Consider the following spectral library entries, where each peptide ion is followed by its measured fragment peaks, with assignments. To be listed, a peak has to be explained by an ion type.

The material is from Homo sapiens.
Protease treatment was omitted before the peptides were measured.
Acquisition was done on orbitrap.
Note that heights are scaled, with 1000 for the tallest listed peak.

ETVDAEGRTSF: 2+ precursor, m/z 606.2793
MZ 84.045 INT 40 (imm E-H2O)
MZ 102.056 INT 47 (a_1)
MZ 120.081 INT 36 (imm F)
MZ 166.087 INT 56 (y_1)
MZ 173.129 INT 53 (int(TV-CO))
MZ 187.108 INT 41 (int(VD-CO))
MZ 201.124 INT 45 (int(TV))
MZ 203.103 INT 74 (a_2)
MZ 213.088 INT 209 (b_2-H2O)
MZ 215.103 INT 80 (int(VD))
MZ 231.098 INT 110 (b_2)
MZ 253.119 INT 26 (y_2)
MZ 312.156 INT 66 (b_3-H2O)
MZ 427.183 INT 159 (b_4-H2O)
MZ 567.289 INT 424 (y_5)
MZ 696.333 INT 386 (y_6)
MZ 767.370 INT 490 (y_7)
MZ 864.387 INT 59 (y_8-H2O)
MZ 882.396 INT 1000 (y_8)
MZ 981.464 INT 306 (y_9)
Confidence: high, 99%

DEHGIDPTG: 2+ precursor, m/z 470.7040
MZ 70.066 INT 1000 (imm P)
MZ 74.061 INT 300 (imm T)
MZ 84.045 INT 88 (imm E-H2O)
MZ 86.097 INT 236 (imm L/I)
MZ 102.055 INT 96 (imm E)
MZ 110.072 INT 216 (imm H)
MZ 171.113 INT 97 (int(GI))
MZ 177.087 INT 90 (y_2)
MZ 217.082 INT 622 (a_2)
MZ 245.077 INT 317 (b_2)
MZ 256.129 INT 90 (y_3-H2O)
MZ 274.140 INT 210 (y_3)
MZ 382.137 INT 93 (b_3)
MZ 382.666 INT 98 (b_7++)
MZ 423.199 INT 224 (int(HGID))
MZ 439.157 INT 244 (b_4)
MZ 552.244 INT 86 (b_5)
MZ 667.265 INT 761 (b_6)
MZ 696.331 INT 428 (y_7)
Confidence: high, 99%